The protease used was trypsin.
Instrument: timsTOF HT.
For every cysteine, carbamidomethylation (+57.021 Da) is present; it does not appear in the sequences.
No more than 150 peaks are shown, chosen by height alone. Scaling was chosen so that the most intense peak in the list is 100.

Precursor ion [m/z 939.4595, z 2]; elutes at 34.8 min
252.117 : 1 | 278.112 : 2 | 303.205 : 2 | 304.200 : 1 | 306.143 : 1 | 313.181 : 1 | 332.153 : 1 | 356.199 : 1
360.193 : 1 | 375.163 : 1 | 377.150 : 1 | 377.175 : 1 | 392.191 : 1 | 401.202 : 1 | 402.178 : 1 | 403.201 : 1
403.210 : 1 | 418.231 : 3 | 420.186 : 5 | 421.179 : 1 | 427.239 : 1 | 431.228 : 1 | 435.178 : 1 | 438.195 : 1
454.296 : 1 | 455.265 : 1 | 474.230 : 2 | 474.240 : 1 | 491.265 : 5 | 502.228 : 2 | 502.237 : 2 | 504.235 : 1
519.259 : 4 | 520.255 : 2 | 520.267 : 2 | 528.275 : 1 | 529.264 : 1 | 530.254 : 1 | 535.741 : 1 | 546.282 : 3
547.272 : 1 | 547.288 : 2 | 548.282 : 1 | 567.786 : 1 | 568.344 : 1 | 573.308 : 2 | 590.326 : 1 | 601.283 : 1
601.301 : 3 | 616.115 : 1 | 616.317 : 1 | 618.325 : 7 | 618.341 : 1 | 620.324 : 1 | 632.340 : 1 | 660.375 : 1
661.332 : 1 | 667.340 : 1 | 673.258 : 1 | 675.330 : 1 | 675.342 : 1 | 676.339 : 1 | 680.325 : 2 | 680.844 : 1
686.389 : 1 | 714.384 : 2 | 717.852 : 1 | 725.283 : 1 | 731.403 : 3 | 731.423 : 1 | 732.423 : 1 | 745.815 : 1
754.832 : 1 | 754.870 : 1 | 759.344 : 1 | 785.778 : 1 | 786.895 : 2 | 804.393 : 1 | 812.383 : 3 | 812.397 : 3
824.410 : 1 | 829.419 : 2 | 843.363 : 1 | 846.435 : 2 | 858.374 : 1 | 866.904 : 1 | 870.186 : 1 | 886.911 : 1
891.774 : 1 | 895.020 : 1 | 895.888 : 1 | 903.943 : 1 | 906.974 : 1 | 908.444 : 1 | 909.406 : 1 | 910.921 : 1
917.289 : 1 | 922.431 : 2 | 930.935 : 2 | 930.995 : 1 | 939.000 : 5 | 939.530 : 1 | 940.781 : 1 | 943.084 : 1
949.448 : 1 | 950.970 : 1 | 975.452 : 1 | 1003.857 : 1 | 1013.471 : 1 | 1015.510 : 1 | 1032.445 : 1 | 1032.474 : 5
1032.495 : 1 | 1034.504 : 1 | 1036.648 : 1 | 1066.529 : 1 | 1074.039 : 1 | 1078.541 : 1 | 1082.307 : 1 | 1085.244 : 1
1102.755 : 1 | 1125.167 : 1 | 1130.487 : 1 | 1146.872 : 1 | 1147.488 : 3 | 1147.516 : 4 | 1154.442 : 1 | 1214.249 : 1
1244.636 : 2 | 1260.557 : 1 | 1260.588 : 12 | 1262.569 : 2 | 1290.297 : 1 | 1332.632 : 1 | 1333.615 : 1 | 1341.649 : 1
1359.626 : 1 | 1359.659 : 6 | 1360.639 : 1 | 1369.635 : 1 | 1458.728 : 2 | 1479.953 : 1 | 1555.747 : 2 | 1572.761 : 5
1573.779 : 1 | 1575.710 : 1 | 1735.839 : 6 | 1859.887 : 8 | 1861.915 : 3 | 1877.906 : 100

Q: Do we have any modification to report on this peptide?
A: Reportable modification: yes; deamidation on N14.

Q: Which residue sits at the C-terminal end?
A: K (lysine).

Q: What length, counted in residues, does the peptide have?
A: The peptide is 17 residues long.

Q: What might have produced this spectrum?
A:
  AAYNVVLDGYHEQN[+0.9840]GVK (95%)

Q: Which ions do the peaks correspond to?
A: 303.205 is y3 | 418.231 is y4 | 546.282 is y5 | 675.330 is y6 | 812.383 is y7 | 975.452 is y8 | 1032.474 is y9 | 1147.488 is y10 | 1260.588 is y11 | 1359.659 is y12 | 680.325 is y12++ | 1458.728 is y13 | 1572.761 is y14 | 786.895 is y14++ | 1735.839 is y15 | 903.943 is y16++ | 306.143 is b3 | 420.186 is b4 | 519.259 is b5 | 618.325 is b6 | 731.403 is b7 | 846.435 is b8 | 1066.529 is b10 | 1332.632 is b12 | 1575.710 is b14 | 401.202 is y4-NH3 | 529.264 is y5-NH3 | 1130.487 is y10-NH3 | 1341.649 is y12-H2O | 1555.747 is y14-NH3 | 402.178 is b4-H2O | 502.228 is b5-NH3 | 601.301 is b6-NH3 | 714.384 is b7-NH3 | 829.419 is b8-NH3 | 392.191 is a4 | 590.326 is a6 | 930.935 is p-NH3++ | 1877.906 is p | 520.267 is b5 isotope | 547.288 is y5 isotope

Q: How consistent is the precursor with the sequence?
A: The calculated m/z equals 939.4550; accordingly, the error equals +4.7 ppm.

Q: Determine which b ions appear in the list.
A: b3, b4, b5, b6, b7, b8, b10, b12 and b14.

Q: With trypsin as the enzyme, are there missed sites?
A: No, none.